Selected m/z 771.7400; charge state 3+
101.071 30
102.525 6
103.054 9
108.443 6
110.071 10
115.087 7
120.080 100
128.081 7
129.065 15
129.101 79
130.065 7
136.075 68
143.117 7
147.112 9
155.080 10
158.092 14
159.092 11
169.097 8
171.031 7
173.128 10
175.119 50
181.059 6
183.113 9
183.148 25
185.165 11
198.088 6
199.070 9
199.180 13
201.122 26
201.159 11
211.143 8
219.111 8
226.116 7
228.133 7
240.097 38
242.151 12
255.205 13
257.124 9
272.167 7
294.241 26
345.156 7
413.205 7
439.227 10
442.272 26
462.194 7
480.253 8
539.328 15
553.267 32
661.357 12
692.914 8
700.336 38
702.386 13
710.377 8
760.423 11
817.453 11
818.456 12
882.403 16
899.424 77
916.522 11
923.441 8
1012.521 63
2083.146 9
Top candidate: KFANSLVGVQQ(+0.98)QLQAFNTYR (very weak); KFANSLVGVQ(+0.98)QQLQAFNTYR (very weak); KFANSLVGVQQQ(+0.98)LQAFNTYR (very weak); KFANSLVGVQQQLQAFNTYR via the M+1 peak (very weak)
From protein: Spectrin beta chain, non-erythrocytic 1 (SPTBN1, Q01082) | Protein positions: 329-348 | Species: Homo sapiens | Neutral mass: 2312.198 Da
Marked peaks (top candidate): imm(Q) at 101.071, imm(F) at 120.080, imm(Y) at 136.075, y1-NH3 at 158.092, internal SL-CO at 173.128, y1 at 175.119, internal SL-H2O at 183.113, internal SL at 201.122, internal FA at 219.111, internal VQ at 228.133, internal QL at 242.151, y3 at 439.227, y4 at 553.267, b6 at 661.357, y5 at 700.336, b7 at 760.423, b8 at 817.453, y7-NH3 at 882.403, y7 at 899.424, b9 at 916.522, y8 at 1012.521

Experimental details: This sample is of Homo sapiens origin. Recorded for this sample: strain: primary human umbilical vein endothelial cells (HUVEC); material: cells; extract: nuclear protein fraction; treatment: untreated control; method: Q Exactive, data-dependent label-free. Digestion was done with trypsin. The data were collected using HCD fragmentation.